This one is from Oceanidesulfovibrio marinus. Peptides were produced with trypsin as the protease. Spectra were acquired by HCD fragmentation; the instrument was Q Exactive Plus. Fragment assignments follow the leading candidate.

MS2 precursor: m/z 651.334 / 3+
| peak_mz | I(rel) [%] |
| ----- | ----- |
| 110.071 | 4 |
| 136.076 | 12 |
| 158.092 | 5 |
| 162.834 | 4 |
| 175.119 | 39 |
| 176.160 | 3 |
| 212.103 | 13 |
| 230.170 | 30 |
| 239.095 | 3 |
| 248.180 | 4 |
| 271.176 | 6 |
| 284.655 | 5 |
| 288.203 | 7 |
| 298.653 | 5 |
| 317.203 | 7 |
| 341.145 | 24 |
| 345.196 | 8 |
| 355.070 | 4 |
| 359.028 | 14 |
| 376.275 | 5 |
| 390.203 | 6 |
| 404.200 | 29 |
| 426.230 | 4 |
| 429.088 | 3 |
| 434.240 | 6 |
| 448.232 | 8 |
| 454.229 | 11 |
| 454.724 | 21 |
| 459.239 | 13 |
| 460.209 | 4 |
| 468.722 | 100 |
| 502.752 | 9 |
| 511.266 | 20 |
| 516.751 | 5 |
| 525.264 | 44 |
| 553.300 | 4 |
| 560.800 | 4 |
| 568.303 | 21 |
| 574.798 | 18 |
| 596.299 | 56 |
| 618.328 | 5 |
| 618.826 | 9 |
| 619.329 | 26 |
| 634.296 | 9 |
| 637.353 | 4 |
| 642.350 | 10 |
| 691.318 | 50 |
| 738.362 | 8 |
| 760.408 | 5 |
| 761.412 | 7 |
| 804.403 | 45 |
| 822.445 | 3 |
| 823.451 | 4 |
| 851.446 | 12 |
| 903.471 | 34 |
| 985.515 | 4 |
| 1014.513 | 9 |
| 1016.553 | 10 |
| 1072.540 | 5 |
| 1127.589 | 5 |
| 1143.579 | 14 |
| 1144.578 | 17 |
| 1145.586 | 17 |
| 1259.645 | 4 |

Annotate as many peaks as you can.
175.12 [y1 +R], 448.23 [y4 +MAA], 634.30 [y6 +GE], 691.32 [y7 +G], 804.40 [y8 +L], 903.47 [y9 +V], 1016.55 [y10 +I], 1259.65 [y12 +NE], 345.20 [b1 +[TMT6plex]-D], 459.24 [b2 +N], 596.30 [b3 +H], 298.65 [b3++], 404.20 [b5++ +PN], 468.72 [b6++ +E], 525.26 [b7++ +I], 574.80 [b8++ +V], 158.09 [y1-NH3], 1127.59 [y11-H2O], 460.21 [b6-NH3++], 516.75 [b7-NH3++], 317.20 [a1], 568.30 [a3], 212.10 [internal PN], 341.15 [internal PNE], 454.23 [internal PNEI], 553.30 [internal PNEIV], 110.07 [imm. H], 230.17 [cleaved tag]

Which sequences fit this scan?
[TMT6plex]-DNHPNEIVLGGEMAAR
Match probability: 0.99
Could also be: none found

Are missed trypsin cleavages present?
None present.